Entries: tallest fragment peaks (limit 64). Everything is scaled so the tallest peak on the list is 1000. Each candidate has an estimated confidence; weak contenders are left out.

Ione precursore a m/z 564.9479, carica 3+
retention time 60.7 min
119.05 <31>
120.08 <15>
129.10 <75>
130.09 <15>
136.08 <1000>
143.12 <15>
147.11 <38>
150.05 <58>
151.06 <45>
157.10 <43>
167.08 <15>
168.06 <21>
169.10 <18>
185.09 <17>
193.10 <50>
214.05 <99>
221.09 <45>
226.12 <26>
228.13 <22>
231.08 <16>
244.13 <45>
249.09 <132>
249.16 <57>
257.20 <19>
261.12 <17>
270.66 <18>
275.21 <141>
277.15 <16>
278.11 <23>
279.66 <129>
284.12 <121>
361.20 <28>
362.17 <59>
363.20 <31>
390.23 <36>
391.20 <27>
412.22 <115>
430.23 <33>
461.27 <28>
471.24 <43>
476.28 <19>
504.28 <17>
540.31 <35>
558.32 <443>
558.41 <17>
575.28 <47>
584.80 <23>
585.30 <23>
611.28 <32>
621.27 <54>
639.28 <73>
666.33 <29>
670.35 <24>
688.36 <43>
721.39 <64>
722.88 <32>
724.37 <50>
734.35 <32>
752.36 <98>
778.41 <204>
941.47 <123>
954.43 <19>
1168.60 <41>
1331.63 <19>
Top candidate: TM(ox)LYGGIYGYPADKK
Estimated probability: 0.99
Modified residues: oxidation on M2
Formula: C78H117N17O23S
Error: -0.6 ppm
Intensity explained: 87%
Bond coverage: 12 of 14
Taxon: Marchantia polymorpha
Precursor neutral mass: 1691.822 Da
Order not shown by the fragments: T1-M2
Peak identities: y1-H2O 129.10, y1-NH3 130.09, Imm-Y 136.08, y1 147.11, int(PA) 169.10, b2-CH4SO 185.09, a2 221.09, int(GGI) 228.13, b2-H2O 231.08, int(DK) 244.13, b2 249.09, int(LY-CO) 249.16, y2-H2O 257.20, int(M(ox)L) 261.12, y5-H2O^2 270.66, y2 275.21, int(LY) 277.15, int(YGG) 278.11, y5^2 279.66, int(PAD) 284.12, y6^2 361.20, b3 362.17, y3 390.23, int(LYGG) 391.20, int(PADK) 412.22, y4 461.27, y8^2 471.24, y5-H2O 540.31, y5 558.32, b6-CH4SO 575.28, y11^2 584.80, y11^2 M+1 585.30, a6 611.28, b6-H2O 621.27, b6 639.28, y12^2 666.33, b7-CH4SO 688.36, y6 721.39, y13^2 722.88, a7 724.37, b7-H2O 734.35, b7 752.36, y7 778.41, y8 941.47, b9-H2O 954.43, y11 1168.60

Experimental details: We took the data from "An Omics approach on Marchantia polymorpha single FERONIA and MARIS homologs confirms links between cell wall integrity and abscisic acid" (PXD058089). Sample source (organism): Marchantia polymorpha. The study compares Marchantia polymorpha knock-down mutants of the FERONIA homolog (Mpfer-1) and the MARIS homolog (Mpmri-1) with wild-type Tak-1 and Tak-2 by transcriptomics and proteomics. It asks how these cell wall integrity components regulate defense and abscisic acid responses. Recorded for this sample: run type: fraction series; material: thallus with rhizoids; pooled conditions: Tak-1, Tak-2, Mpfer-1, Mpmri-1; extract: strong cation exchange fractionation; fraction: SCX fraction 8. Peptides were generated by digestion with trypsin. Fragment spectra were generated by HCD and measured on Q Exactive Plus.